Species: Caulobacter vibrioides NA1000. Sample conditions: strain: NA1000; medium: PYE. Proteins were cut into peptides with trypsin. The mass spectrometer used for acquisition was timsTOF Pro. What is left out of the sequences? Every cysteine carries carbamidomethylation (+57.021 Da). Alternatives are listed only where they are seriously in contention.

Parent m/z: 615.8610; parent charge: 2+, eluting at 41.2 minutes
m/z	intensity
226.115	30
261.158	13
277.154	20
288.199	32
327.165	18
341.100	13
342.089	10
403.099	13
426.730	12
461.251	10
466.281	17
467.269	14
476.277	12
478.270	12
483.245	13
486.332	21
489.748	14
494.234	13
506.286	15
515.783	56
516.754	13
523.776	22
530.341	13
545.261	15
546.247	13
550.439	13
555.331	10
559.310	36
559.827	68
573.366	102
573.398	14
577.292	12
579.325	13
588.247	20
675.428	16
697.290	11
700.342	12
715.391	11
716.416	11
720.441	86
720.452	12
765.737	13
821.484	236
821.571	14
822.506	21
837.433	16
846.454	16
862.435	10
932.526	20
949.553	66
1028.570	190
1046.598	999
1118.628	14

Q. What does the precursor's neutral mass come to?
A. It comes to 1229.707 Da, via (m/z − 1.00728) × 2.

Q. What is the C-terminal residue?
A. Arginine, written R.

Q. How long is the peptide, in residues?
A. The peptide is 11 residues long.

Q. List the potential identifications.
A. IAPQTFSVLVR, 0.99

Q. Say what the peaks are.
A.
int(PQT): 327.165
y8-H2O++: 466.281
y4: 486.332
y5: 573.366
y6: 720.441
y7: 821.484
y8-NH3: 932.526
y8: 949.553
y9-H2O: 1028.570
y9: 1046.598

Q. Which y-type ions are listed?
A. y4, y5, y6, y7, y8 and y9.

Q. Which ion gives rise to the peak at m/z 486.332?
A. You are looking at y4 at m/z 486.332, which corresponds to the last 4 residues (VLVR), charge 1+.

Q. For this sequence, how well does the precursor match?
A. Calculated m/z 615.8639 implies an error of -4.7 ppm.

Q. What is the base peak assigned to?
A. Ion y9 is the peak at m/z 1046.598: the last 9 residues (PQTFSVLVR), charge 1+.